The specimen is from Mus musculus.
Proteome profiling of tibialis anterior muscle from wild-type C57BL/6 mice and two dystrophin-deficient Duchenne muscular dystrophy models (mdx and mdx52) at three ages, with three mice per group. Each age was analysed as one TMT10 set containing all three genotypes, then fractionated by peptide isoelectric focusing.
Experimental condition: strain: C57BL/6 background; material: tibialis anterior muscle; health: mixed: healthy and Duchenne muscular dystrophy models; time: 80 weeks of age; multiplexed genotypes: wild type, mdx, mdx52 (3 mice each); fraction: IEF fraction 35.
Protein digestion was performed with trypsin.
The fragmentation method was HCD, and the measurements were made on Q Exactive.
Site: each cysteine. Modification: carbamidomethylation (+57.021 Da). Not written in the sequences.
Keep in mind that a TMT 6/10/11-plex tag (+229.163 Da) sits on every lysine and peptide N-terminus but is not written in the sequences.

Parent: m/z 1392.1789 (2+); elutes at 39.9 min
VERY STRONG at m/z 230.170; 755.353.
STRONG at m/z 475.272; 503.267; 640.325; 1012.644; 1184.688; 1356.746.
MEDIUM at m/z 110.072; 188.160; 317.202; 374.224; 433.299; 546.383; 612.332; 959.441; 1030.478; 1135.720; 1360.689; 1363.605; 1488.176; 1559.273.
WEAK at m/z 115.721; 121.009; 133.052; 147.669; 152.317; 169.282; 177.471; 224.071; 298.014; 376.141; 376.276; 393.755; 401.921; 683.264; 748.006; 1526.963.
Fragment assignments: imm(H) = 110.07 | cleaved tag = 230.17 | b1 = 317.20 | b2 = 374.22 | y1 = 376.28 | y2 = 433.30 | a3 = 475.27 | b3 = 503.27 | y3 = 546.38 | a4 = 612.33 | b4 = 640.33 | b5 = 755.35 | b7 = 959.44 | y7-CH4SO = 1012.64 | b8 = 1030.48 | y9-CH4SO = 1184.69 | y11-CH4SO = 1356.75 | b11 = 1363.61
Sequence: SGEHDFGAAFDGDGDRNM(ox)ILGK, firm
Precursor mass error: +1.7 ppm
Intensity explained: 76%
Bonds covered: 11 of 21
Species: Mus musculus
Measured neutral mass: 2782.343 Da